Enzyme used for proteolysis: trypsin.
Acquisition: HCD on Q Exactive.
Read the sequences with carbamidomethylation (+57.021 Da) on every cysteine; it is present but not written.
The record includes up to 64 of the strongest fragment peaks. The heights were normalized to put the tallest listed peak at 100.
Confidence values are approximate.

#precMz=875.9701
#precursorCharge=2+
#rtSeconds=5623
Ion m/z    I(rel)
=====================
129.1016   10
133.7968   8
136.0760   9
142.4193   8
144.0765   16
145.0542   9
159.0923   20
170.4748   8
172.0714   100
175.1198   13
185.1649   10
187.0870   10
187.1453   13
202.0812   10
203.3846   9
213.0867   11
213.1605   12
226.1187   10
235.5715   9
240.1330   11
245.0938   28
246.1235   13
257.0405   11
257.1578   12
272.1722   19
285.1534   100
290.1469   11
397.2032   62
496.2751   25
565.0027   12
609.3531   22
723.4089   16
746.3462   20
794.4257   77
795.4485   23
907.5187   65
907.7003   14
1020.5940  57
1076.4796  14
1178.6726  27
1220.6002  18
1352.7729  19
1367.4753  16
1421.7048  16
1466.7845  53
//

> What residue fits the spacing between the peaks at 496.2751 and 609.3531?
Peak-to-peak difference 113.0780; matches leucine or isoleucine (L/I), residue mass 113.0841.

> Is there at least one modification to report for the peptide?
Negative.

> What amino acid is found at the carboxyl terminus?
K = lysine.

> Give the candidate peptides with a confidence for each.
NGINSSSAIIANLVSYK
Match confidence: firm

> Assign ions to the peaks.
129.1016 y(1)-H2O | 136.0760 imm(Y) | 144.0765 a(2) | 172.0714 b(2) | 185.1649 LV-CO internal | 202.0812 NS internal | 213.1605 LV internal | 257.1578 a(3) | 285.1534 b(3) | 397.2032 y(3) | 496.2751 y(4) | 609.3531 y(5) | 723.4089 y(6) | 794.4257 y(7) | 907.5187 y(8) | 1020.5940 y(9) | 1178.6726 y(11) | 1466.7845 y(14)

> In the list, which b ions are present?
b2 and b3.

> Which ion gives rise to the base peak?
The signal at m/z 172.0714 corresponds to b(2), namely the first 2 residues (NG), charge 1+.

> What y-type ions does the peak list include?
y3, y4, y5, y6, y7, y8, y9, y11 and y14.

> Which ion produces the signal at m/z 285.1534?
At m/z 285.1534: b(3), corresponding to the first 3 residues (NGI), charge 1+.